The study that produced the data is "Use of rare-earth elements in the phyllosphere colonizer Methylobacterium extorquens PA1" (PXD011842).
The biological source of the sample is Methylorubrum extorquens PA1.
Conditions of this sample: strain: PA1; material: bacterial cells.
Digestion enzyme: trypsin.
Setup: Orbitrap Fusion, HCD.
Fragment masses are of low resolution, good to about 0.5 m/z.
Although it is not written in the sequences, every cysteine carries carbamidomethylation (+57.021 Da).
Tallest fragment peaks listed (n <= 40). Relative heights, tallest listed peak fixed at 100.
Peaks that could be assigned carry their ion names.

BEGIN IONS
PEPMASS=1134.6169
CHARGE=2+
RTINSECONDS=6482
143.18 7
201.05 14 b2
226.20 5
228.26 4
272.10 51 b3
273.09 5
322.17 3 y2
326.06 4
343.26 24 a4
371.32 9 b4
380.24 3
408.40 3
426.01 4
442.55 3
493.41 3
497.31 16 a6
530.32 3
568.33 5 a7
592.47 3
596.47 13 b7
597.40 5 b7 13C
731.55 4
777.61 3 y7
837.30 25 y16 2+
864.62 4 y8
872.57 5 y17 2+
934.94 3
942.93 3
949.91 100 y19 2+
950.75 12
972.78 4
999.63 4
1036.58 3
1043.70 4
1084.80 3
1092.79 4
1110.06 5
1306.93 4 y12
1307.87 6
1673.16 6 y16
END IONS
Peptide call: AEAVPGAPGLVEALESGSVLVFR (good, 90%)
Modified residues: none
Error: +1.4 ppm
Intensity explained: 74%
Bond coverage: 9 of 22
Observed mass: 2267.219 Da
Order not shown by the fragments: A1-E2, P5-G6, P8-V11, E12-E15, G17-V21, F22-R23